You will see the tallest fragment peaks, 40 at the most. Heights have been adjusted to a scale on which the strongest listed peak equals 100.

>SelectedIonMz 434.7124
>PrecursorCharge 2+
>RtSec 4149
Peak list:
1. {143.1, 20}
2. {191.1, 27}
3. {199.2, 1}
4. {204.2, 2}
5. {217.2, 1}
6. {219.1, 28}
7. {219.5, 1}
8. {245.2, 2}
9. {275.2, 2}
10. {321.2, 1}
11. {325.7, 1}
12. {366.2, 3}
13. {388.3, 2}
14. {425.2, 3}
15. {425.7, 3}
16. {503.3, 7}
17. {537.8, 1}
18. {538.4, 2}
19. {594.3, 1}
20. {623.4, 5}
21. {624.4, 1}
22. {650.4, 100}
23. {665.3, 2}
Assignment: SMFDIAGK - 99%
Mods: none
Elemental formula: C38H61N9O12S
Calculated monoisotopic mass: 867.4160 Da
Mass error: -6.7 ppm
Matched intensity: 81%
Bonds covered: 4 of 7
Protein match: Malonyl-CoA:ACP transacylase (MAT) domain-containing protein (AB1Y20_014142, A0AB34IFB6)
Stretches of unproven order: S1-M2, D4-I5, G7-K8
Fragment matches: a2 at 191.1, y2 at 204.2, b2 at 219.1, y3 at 275.2, b3 at 366.2, precursor-H2O++ at 425.7, y5 at 503.3, b5 at 594.3, y6 at 650.4, b6 at 665.3

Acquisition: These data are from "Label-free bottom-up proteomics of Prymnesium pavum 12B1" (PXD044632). Origin (species): Prymnesium parvum. Digestion enzyme: trypsin. MS/MS on Orbitrap Fusion, fragmentation by CID. The fragment scans are low resolution (about ±0.5 m/z).